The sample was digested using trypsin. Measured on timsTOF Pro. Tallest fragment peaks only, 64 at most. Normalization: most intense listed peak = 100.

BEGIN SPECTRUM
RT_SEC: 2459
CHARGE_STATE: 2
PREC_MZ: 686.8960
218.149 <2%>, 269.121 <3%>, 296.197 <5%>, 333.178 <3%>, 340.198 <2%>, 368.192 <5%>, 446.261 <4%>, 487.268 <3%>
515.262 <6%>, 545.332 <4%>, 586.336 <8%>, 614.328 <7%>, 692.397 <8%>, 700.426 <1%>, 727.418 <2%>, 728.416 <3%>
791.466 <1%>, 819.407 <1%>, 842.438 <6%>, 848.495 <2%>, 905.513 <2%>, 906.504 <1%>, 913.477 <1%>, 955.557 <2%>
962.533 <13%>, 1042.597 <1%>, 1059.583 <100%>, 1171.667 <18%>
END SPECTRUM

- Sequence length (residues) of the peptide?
  14 residues in total.

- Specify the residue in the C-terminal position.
  Lysine, symbol K.

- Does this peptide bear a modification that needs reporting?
  No.

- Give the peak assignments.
  y11 1059.583 | y10 962.533 | y6 692.397 | int PGGGVF 515.262 | b3-H2O 296.197 | int PGGGV 368.192 | y4 446.261 | y5 545.332 | y3 333.178 | y8 848.495 | y2 218.149 | y9 905.513 | y7 791.466

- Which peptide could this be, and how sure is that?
  * VTLPGGGVFVIDAK, 99%

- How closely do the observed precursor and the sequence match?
  Calculated m/z 686.8954 implies an error of +0.9 ppm.

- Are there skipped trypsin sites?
  No site was missed.

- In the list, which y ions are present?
  y2, y3, y4, y5, y6, y7, y8, y9, y10 and y11.

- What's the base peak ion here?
  m/z 1059.583 represents y11, namely the last 11 residues (PGGGVFVIDAK), charge 1+.